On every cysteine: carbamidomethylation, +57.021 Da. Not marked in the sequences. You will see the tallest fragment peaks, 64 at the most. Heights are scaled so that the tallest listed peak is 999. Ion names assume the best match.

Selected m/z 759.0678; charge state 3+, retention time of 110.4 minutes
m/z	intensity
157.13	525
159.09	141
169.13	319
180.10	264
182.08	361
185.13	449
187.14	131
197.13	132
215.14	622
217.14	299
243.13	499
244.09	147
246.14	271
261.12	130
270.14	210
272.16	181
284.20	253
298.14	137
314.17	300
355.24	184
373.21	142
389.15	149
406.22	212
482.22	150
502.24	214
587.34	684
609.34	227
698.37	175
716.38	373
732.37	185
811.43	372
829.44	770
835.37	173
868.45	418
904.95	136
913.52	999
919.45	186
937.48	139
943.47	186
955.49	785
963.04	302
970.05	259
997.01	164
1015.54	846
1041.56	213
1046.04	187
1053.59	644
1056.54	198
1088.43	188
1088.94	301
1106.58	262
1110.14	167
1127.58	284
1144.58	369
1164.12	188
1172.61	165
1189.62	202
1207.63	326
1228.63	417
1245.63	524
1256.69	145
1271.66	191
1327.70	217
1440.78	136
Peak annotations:
811.43 → y7
406.22 → y7²⁺
868.45 → y8
955.49 → y9
1046.04 → y20²⁺
185.13 → b2
284.20 → b3
355.24 → b4
1106.58 → b11
1207.63 → b12
937.48 → y9-H2O
1189.62 → b12-H2O
157.13 → a2
272.16 → IGT internal
Likeliest peptide: ALVAIGTHDLDTLSGPFTFTAK
Confidence: 0.90
Next best: nothing close
Calculated monoisotopic mass: 2274.1896 Da; Error: -3.5 ppm; Intensity explained: 24%; Cleavages seen: 8 of 21; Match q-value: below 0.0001; Source protein: Phenylalanine--tRNA ligase beta subunit (Farsb, A0A9J7F7M2); Residues: 155-176; Protein's organism: Cricetulus griseus

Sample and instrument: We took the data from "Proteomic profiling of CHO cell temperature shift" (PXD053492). The material is from Cricetulus griseus. The study asks how lowering culture temperature changes the proteome of a monoclonal antibody-producing CHO-K1 cell line. Shake-flask cultures were grown at 37 °C, and after 48 h some flasks were shifted to 31 °C while the others stayed at 37 °C. Cells were sampled for label-free LC-MS/MS proteomics. Sample details: strain: CHO-K1 (monoclonal antibody producing); material: cells; medium: SFM-II; treatment: 37 °C (no shift). Cleavage enzyme: trypsin. Fragmentation: HCD; instrument: Orbitrap Eclipse.